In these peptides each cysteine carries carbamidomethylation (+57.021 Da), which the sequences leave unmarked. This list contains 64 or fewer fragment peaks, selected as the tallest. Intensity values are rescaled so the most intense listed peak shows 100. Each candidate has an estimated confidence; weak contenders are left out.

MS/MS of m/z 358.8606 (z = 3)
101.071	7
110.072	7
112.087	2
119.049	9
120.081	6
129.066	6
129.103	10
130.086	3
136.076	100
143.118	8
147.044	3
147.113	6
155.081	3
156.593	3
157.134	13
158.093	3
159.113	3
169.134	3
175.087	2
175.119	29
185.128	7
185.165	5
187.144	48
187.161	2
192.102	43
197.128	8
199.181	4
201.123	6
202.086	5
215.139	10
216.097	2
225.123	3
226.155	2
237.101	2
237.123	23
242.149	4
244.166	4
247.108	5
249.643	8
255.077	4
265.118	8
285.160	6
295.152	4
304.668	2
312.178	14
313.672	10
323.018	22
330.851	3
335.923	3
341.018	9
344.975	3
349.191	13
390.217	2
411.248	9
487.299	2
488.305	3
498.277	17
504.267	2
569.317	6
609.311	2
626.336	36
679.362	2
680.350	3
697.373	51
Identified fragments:
175.119 → y1 +R
312.178 → y2 +H
156.593 → y2^2
411.248 → y3 +V
498.277 → y4 +S
249.643 → y4^2
569.317 → y5 +A
285.160 → y5^2
626.336 → y6 +G
313.672 → y6^2
697.373 → y7 +A
349.191 → y7^2
265.118 → b2 +YT
158.093 → y1-NH3
295.152 → y2-NH3
609.311 → y6-NH3
304.668 → y6-H2O^2
679.362 → y7-H2O
680.350 → y7-NH3
247.108 → b2-H2O
237.123 → a2
101.071 → AG-CO internal
129.066 → AG internal
157.134 → IA-CO internal
185.128 → IA internal
187.144 → TI-CO internal
197.128 → TI-H2O internal
215.139 → TI internal
216.097 → GAS internal
242.149 → IAG internal
110.072 → Imm-H
112.087 → Imm-R-NH3
136.076 → Imm-Y
Candidate: YTIAGASVHR, confident
Explained intensity: 72%
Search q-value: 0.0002
Stretches of unproven order: Y1-T2

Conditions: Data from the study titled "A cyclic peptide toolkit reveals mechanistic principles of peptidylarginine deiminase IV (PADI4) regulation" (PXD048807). Derived from Mus musculus. The proteins were cleaved with trypsin. Instrument: Q Exactive; fragmentation: HCD.